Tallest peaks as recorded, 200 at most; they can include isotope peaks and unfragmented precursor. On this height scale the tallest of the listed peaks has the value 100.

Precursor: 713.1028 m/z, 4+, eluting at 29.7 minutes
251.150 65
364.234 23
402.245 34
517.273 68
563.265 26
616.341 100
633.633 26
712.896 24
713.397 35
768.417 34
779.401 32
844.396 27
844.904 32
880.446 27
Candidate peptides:
1. LHLEQDAGKSLHDQDPNATYVDLNR (90%)
Modifications: none | Formula: C121H189N37O43 | Calculated mass: 2848.3740 Da | Matched intensity: 83% | Bond coverage: 9 of 24 | Organism: Caulobacter vibrioides | Order not fixed by the main ion series: L1-H2, E4-D15, P16-N17, L23-R25
Interpreted peaks:
y5 616.341
y4 517.273
b2 251.150
y3 402.245
y6 779.401
b15++ iso1 844.904
y7 880.446
b15++ 844.396
b17+++ 633.633
b15+++ 563.265
b3 364.234

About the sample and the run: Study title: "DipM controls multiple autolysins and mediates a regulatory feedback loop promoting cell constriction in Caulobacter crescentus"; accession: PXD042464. The biological material was derived from Caulobacter vibrioides. Sample details: strain: NA1000 derivative; material: cells; extract: anti-FLAG co-immunoprecipitation after formaldehyde crosslinking. Peptides were produced with trypsin as the protease. Setup: Q Exactive Plus, HCD.